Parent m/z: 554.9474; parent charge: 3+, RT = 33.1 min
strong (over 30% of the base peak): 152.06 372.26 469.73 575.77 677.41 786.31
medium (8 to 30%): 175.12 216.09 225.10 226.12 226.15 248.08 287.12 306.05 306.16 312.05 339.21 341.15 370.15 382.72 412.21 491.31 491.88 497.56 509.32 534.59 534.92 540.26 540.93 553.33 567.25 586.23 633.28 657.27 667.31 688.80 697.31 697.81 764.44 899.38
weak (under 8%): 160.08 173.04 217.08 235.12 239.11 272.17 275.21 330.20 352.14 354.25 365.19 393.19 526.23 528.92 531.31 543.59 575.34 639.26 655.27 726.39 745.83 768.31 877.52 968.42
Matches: {"MTHSEAELSPAHPKK": "secure"}
Formula: C71H115N21O23S; Calculated monoisotopic mass: 1661.8195 Da; Mass error: +0.5 ppm; Bonds covered: 9 of 14; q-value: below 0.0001; Species: Ruegeria pomeroyi; Observed mass: 1661.820 Da
Matched peaks: y2 275.21; y3 372.26; y4 509.32; y6 677.41; y6^2 339.21; y7 764.44; y7^2 382.72; y8 877.52; b3 370.15; b5 586.23; b6 657.27; b7 786.31; b8 899.38; y3-18 354.25; y4-18 491.31; b3-18 352.14; b6-18 639.26; b9-18 968.42; PAH internal 306.16; SPAH internal 393.19; PAHPK internal 531.31

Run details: The study covers Alteromonas macleodii and Ruegeria pomeroyi DSS-3. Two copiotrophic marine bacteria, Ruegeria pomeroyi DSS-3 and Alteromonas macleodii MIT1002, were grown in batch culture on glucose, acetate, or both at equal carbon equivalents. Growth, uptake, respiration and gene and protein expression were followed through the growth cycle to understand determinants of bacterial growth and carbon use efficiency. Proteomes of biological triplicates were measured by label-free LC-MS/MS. Experimental condition: strain: DSS-3; material: cells; medium: glucose + acetate. The sample was digested using trypsin. Source instrument: Orbitrap Fusion.